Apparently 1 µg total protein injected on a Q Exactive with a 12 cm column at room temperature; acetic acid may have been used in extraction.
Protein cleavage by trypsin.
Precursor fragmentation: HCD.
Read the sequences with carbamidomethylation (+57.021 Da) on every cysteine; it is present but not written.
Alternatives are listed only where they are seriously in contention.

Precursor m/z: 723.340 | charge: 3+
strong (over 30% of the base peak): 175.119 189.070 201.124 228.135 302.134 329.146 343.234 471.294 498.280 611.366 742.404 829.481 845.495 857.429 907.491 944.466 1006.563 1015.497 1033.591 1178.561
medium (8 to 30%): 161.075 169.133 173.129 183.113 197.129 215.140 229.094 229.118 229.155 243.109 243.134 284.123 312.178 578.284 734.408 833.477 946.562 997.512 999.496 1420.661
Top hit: GMLNNAFNQYASDMISVHR 99%
Modified residues: none
Formula: C92H142N28O29S2
Bond coverage: 11 of 18
Precursor neutral mass: 2166.998 Da
Peaks accounted for:
m/z 944.466: y8
m/z 498.280: y4
m/z 1015.497: y9
m/z 1178.561: y10
m/z 742.404: y6
m/z 175.119: y1
m/z 189.070: b2
m/z 857.429: y7
m/z 611.366: y5
m/z 161.075: a2
m/z 312.178: y2
m/z 1420.661: y12